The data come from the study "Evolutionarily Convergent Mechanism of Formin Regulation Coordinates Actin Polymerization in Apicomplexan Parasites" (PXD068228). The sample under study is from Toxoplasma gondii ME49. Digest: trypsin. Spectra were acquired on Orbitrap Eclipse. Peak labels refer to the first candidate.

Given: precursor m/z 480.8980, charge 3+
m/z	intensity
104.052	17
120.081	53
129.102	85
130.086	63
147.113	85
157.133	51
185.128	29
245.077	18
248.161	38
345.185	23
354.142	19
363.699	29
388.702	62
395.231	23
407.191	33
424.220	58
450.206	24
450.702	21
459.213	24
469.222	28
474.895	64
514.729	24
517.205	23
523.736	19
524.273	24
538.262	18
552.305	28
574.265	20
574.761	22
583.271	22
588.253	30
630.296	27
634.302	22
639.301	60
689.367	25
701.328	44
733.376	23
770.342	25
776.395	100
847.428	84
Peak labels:
147.113 → y1
248.161 → y2
395.231 → y3
524.273 → y4
639.301 → y5
770.342 → y6
459.213 → b7²⁺
523.736 → b8²⁺
129.102 → y1-H2O
130.086 → y1-NH3
450.206 → b7-H2O²⁺
450.702 → b7-NH3²⁺
514.729 → b8-H2O²⁺
474.895 → precursor-H2O³⁺
104.052 → imm M
120.081 → imm F
Proposed peptide: QRKEEMDEFTK (0.99)
Calculated monoisotopic mass: 1439.6715 Da
Intensity explained: 44%
Backbone bonds with an ion: 6 of 10
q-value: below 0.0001
Precursor neutral mass: 1439.672 Da
Order not shown by the fragments: Q1-E5